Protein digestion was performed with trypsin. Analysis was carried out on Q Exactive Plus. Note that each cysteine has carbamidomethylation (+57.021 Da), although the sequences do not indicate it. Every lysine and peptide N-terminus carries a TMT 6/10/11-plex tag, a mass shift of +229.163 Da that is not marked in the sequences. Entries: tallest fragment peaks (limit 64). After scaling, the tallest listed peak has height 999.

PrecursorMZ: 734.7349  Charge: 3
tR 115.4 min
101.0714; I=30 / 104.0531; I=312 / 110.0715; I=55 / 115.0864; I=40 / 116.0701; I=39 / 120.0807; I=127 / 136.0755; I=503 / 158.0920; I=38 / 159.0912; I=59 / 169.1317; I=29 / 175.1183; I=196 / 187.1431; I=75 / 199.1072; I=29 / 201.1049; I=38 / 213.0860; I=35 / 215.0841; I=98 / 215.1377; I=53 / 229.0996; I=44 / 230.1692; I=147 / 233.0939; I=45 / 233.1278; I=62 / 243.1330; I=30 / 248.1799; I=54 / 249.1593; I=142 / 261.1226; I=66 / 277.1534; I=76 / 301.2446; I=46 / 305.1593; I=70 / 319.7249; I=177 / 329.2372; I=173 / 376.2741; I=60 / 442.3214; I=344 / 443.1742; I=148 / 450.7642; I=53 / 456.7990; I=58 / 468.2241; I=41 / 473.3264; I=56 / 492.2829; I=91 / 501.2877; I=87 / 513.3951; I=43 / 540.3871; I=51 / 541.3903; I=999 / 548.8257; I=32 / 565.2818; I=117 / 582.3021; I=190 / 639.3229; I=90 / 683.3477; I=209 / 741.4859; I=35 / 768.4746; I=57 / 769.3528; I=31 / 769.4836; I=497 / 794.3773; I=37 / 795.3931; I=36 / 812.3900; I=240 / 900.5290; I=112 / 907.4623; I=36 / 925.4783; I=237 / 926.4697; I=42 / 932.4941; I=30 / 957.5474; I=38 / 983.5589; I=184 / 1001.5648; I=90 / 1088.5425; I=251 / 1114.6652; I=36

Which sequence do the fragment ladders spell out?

Charge 3+ and m/z 734.7349 put the neutral mass of the precursor at 2201.183 Da.

Start at 19.018 (water plus a proton) and follow the y series from the C-terminus:
y1 175.1183: +156.1005 = R
y? 582.3021: +407.1838 = residues not identified by this step
y? 683.3477: +101.0456 = T
y? 812.3900: +129.0423 = E
y? 925.4783: +113.0883 = L/I
y? 1088.5425: +163.0642 = Y
The gap from the last y ion to the whole peptide (MH+) is 1113.65, which corresponds to residues not identified by this step

b series | from N-terminus | start H+ (1.007):
b1 329.2372: +328.2299 = V with the terminal +229.16
b2 442.3214: +113.0842 = L/I
b3 541.3903: +99.0689 = V
b5 769.4836: +228.0933 = a gap that fits D + L/I, or E + V, or M + P, or N + N (order open)
b6 900.5290: +131.0454 = M
b7 1001.5648: +101.0358 = T
b8 1114.6652: +113.1004 = L/I

The steps fix VLV[228.0933]MTLYLET[407.1838]R, where a mass stands for residues that they leave open. I and L are not distinguished.

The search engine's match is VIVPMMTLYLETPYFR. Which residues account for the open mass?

228.0933 = PM (calculated 228.093)
407.1838 = PYF (calculated 407.185)
Whole peptide: calculated 2201.183 Da, measured 2201.183.

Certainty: near certain, 99%
Explained peaks:
104.0531: M immonium
120.0807: F immonium
136.0755: Y immonium
158.0920: y1-NH3+
175.1183: y1+
187.1431: TL-CO internal
199.1072: TP internal
201.1049: PM-CO internal
215.0841: MT-H2O internal
215.1377: TL internal
229.0996: PM internal
230.1692: cleaved tag
233.0939: MT internal
233.1278: PY-CO internal
243.1330: y3++
249.1593: LY-CO internal
261.1226: PY internal
277.1534: LY internal
301.2446: a1+
305.1593: y2-NH3+
329.2372: b1+
442.3214: b2+
468.2241: y3-NH3+
513.3951: a3+
541.3903: b3+
565.2818: y4-NH3+
582.3021: y4+
683.3477: y5+
741.4859: a5+
769.4836: b5+
794.3773: y6-H2O+
812.3900: y6+
900.5290: b6+
907.4623: y7-H2O+
925.4783: y7+
983.5589: b7-H2O+
1001.5648: b7+
1088.5425: y8+
1114.6652: b8+